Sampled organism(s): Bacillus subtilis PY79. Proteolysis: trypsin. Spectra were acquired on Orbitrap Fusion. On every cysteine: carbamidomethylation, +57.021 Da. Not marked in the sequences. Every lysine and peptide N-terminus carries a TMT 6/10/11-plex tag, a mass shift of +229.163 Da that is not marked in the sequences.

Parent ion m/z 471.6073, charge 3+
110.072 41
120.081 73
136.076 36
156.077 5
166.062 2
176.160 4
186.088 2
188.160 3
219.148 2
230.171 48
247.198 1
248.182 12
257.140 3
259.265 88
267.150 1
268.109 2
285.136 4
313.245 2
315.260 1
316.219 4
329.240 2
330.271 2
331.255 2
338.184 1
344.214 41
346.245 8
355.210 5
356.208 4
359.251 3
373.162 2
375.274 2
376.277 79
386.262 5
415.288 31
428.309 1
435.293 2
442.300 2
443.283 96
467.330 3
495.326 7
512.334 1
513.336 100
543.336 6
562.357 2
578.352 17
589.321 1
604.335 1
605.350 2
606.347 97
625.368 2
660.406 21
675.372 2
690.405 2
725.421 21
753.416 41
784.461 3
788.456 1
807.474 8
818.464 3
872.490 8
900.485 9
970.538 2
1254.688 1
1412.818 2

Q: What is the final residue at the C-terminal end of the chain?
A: Lysine, K.

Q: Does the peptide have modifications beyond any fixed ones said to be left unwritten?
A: None.

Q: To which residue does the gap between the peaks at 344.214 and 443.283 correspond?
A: gap=99.069; residue=valine (V); residue mass=99.068

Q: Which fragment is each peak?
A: y1 +K at 376.277; y2 +H at 513.336; y3 +F at 660.406; y4 +F at 807.474; y5 +Y at 970.538; b1 +N at 344.214; b2 +V at 443.283; b3 +Y at 606.347; b4 +F at 753.416; b5 +F at 900.485; y1-NH3 at 359.251; y2-H2O at 495.326; b3-NH3 at 589.321; a1 at 316.219; a2 at 415.288; a3 at 578.352; a4 at 725.421; a5 at 872.490; parent at 1412.818; internal FH-CO at 257.140; internal FH at 285.136; immonium H at 110.072; immonium F at 120.081; immonium Y at 136.076; whole tag at 230.171

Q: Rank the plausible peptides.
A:
1) NVYFFHK [near certain, 99%]

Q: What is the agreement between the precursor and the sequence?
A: m/z calculated: 471.6079. Resulting error: -1.2 ppm.